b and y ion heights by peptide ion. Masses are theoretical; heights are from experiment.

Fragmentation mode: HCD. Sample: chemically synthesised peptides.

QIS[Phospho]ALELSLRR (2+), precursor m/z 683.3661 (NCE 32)
- 175.119/100.00% = y1
- 242.150/5.00% = b2
- 322.714/20.00% = y5^2
- 331.220/5.00% = y2
- 387.235/14.00% = y6^2
- 443.777/18.01% = y7^2
- 479.296/50.98% = y8^2
- 531.336/14.00% = y4
- 644.420/26.00% = y5
- 773.463/20.00% = y6
- 886.547/13.00% = y7
- 957.584/10.00% = y8

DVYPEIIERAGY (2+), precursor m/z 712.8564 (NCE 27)
- 182.081/3.00% = y1
- 215.103/22.00% = b2
- 239.103/3.00% = y2
- 378.166/7.00% = b3
- 466.241/5.00% = y4
- 524.277/100.00% = y9^2
- 595.283/11.00% = y5
- 604.261/2.00% = b5
- 605.809/37.99% = y10^2
- 708.367/24.00% = y6
- 717.345/1.00% = b6
- 821.452/23.00% = y7
- 950.494/14.00% = y8
- 1047.547/87.01% = y9
- 1115.573/1.00% = b9
- 1210.610/8.00% = y10
- 1243.632/1.00% = b11

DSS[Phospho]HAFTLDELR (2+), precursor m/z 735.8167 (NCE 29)
- 175.119/21.00% = y1
- 288.203/37.01% = y2
- 417.246/25.00% = y3
- 507.124/16.00% = b4
- 532.273/20.00% = y4
- 551.288/75.98% = y9^2
- 578.161/26.00% = b5
- 634.787/14.00% = y10^2
- 645.357/18.99% = y5
- 725.229/12.00% = b6
- 746.404/60.01% = y6
- 893.473/100.00% = y7
- 939.361/9.00% = b8
- 964.510/81.98% = y8

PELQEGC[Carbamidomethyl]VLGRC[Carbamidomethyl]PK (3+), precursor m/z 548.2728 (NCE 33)
- 147.113/2.00% = y1
- 227.103/66.99% = b2
- 244.166/14.00% = y2
- 309.163/2.00% = y5^2
- 340.187/13.00% = b3
- 365.705/7.00% = y6^2
- 404.196/6.00% = y3
- 415.239/4.00% = y7^2
- 468.245/9.00% = b4
- 495.255/3.00% = y8^2
- 523.765/22.00% = y9^2
- 560.297/3.00% = y4
- 588.287/31.01% = y10^2
- 597.288/5.00% = b5
- 617.319/40.99% = y5
- 652.316/40.99% = y11^2
- 654.309/4.00% = b6
- 708.858/100.00% = y12^2
- 730.403/33.01% = y6
- 773.379/56.98% = y13^2
- 814.340/5.00% = b7
- 829.471/11.00% = y7
- 913.408/2.00% = b8
- 989.502/4.00% = y8
- 1046.523/12.00% = y9
- 1175.566/12.00% = y10
- 1303.625/2.00% = y11

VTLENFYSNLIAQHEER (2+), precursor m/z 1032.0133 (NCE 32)
- 175.119/18.01% = y1
- 201.123/22.00% = b2
- 304.162/20.00% = y2
- 314.207/5.00% = b3
- 433.204/18.99% = y3
- 443.250/9.00% = b4
- 557.293/8.00% = b5
- 570.263/50.98% = y4
- 680.336/7.00% = y11^2
- 698.322/33.01% = y5
- 704.361/12.00% = b6
- 753.870/3.00% = y12^2
- 769.359/100.00% = y6
- 810.892/6.00% = y13^2
- 867.425/4.00% = b7
- 875.413/5.00% = y14^2
- 882.443/54.98% = y7
- 931.955/5.00% = y15^2
- 954.457/3.00% = b8
- 982.479/4.00% = y16^2
- 995.527/25.00% = y8
- 1068.500/3.00% = b9
- 1109.570/33.01% = y9
- 1181.584/5.00% = b10
- 1196.602/87.99% = y10
- 1359.665/79.98% = y11
- 1506.734/25.00% = y12
- 1620.776/25.00% = y13
- 1749.819/8.00% = y14

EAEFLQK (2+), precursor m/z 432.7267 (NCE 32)
- 147.113/100.00% = y1
- 201.087/10.00% = b2
- 268.166/1.00% = y4^2
- 275.171/39.99% = y2
- 330.130/2.00% = b3
- 388.255/52.98% = y3
- 535.324/46.00% = y4
- 664.366/22.00% = y5
- 735.404/8.00% = y6

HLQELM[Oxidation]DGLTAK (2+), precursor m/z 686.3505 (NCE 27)
- 147.113/28.56% = y1
- 218.150/14.28% = y2
- 251.150/100.00% = b2
- 489.303/28.56% = y5
- 883.398/14.28% = b7
- 993.492/28.56% = y9
- 1121.551/42.85% = y10
- 1234.635/14.28% = y11

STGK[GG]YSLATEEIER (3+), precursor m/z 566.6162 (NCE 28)
- 175.119/13.00% = y1
- 189.087/22.00% = b2
- 304.162/13.00% = y2
- 388.693/12.00% = y6^2
- 417.246/27.00% = y3
- 424.211/2.00% = y7^2
- 426.217/3.00% = b7^2
- 461.735/1.00% = b8^2
- 488.246/8.00% = b4
- 512.259/2.00% = b9^2
- 546.288/64.01% = y4
- 651.310/9.00% = b5
- 675.331/66.02% = y5
- 726.870/4.00% = y11^2
- 738.342/16.00% = b6
- 755.381/11.00% = y12^2
- 776.378/100.00% = y6
- 847.416/52.98% = y7
- 851.426/18.99% = b7
- 922.463/17.00% = b8
- 960.500/8.00% = y8
- 1023.511/3.00% = b9
- 1047.532/9.00% = y9
- 1210.595/13.00% = y10

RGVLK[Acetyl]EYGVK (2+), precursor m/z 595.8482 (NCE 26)
- 147.113/70.02% = y1
- 246.181/16.00% = y2
- 303.203/25.00% = y3
- 363.219/4.00% = b6^2
- 426.282/5.00% = b4
- 444.751/6.00% = b7^2
- 466.266/54.00% = y4
- 473.261/29.00% = b8^2
- 725.430/72.02% = b6
- 888.494/29.00% = b7
- 945.515/85.99% = b8
- 1034.588/11.00% = y9
- 1044.584/100.00% = b9

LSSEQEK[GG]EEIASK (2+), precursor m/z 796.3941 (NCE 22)
- 147.113/12.00% = y1
- 234.145/32.01% = y2
- 305.182/45.00% = y3
- 417.198/16.00% = b4
- 418.266/20.00% = y4
- 545.257/7.00% = b5
- 547.309/14.00% = y5
- 588.299/9.00% = y9^2
- 652.820/18.01% = y10^2
- 674.299/10.00% = b6
- 676.351/16.00% = y6
- 696.336/100.00% = y11^2
- 723.341/7.00% = b12^2
- 739.852/62.01% = y12^2
- 916.437/18.99% = b7
- 918.489/22.00% = y7
- 1045.480/14.00% = b8
- 1047.532/29.00% = y8
- 1174.522/8.00% = b9
- 1175.590/28.00% = y9
- 1287.606/39.99% = b10
- 1358.643/18.99% = b11
- 1391.665/8.00% = y11
- 1445.675/8.00% = b12

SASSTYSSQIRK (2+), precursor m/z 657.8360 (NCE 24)
- 159.076/22.00% = b2
- 246.108/12.00% = b3
- 303.214/13.00% = y2
- 434.188/10.00% = b5
- 491.769/13.00% = y8^2
- 535.285/27.00% = y9^2
- 578.801/100.00% = y10^2
- 597.251/12.00% = b6
- 614.320/16.00% = y11^2
- 631.389/15.00% = y5
- 718.421/70.02% = y6
- 881.484/56.01% = y7
- 982.532/39.99% = y8
- 1069.564/25.00% = y9
- 1156.596/35.01% = y10

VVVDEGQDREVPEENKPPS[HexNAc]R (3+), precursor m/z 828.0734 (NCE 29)
- 175.119/2.00% = y1
- 199.144/60.99% = b2
- 298.213/4.00% = b3
- 330.172/3.00% = y4^2
- 413.239/4.00% = b4
- 451.241/3.00% = y6^2
- 515.762/4.00% = y7^2
- 564.270/8.00% = b10^2
- 613.804/3.00% = b11^2
- 628.810/37.01% = y9^2
- 659.336/97.02% = y4
- 678.344/4.00% = y10^2
- 727.362/8.00% = b7
- 787.431/4.00% = y5
- 820.916/11.00% = y12^2
- 878.429/3.00% = y13^2
- 901.474/10.00% = y6
- 960.969/2.00% = b17^2
- 970.969/22.00% = y15^2
- 1030.516/3.00% = y7
- 1035.490/22.00% = y16^2
- 1093.004/47.00% = y17^2
- 1127.533/14.00% = b10
- 1142.538/100.00% = y18^2
- 1159.559/2.00% = y8
- 1192.072/3.00% = y19^2
- 1226.601/47.00% = b11
- 1256.612/22.00% = y9
- 1452.697/12.00% = b13
- 1581.739/4.00% = b14

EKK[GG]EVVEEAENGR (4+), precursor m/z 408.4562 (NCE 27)
- 173.595/2.00% = y3^2
- 175.119/10.00% = y1
- 232.140/25.00% = y2
- 273.635/2.00% = y5^2
- 346.183/100.00% = y3
- 364.701/1.00% = b5^2
- 414.235/6.00% = b6^2
- 475.226/60.99% = y4
- 478.756/12.00% = b7^2
- 543.277/11.00% = b8^2
- 546.263/15.00% = y5
- 578.796/4.00% = b9^2
- 629.325/4.00% = b4
- 675.306/4.00% = y6
- 687.336/1.00% = y11^2
- 728.394/11.00% = b5
- 827.462/9.00% = b6
- 956.505/7.00% = b7
- 1085.547/2.00% = b8

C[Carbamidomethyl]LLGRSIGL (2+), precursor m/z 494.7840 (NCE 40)
- 132.102/8.00% = y1
- 189.123/7.00% = y2
- 274.122/14.00% = b2
- 300.668/1.00% = b5^2
- 387.206/4.00% = b3
- 545.341/3.00% = y5
- 600.329/4.00% = b5
- 602.362/64.99% = y6
- 687.361/7.00% = b6
- 715.446/100.00% = y7
- 800.445/1.00% = b7
- 828.530/13.00% = y8
- 857.466/2.00% = b8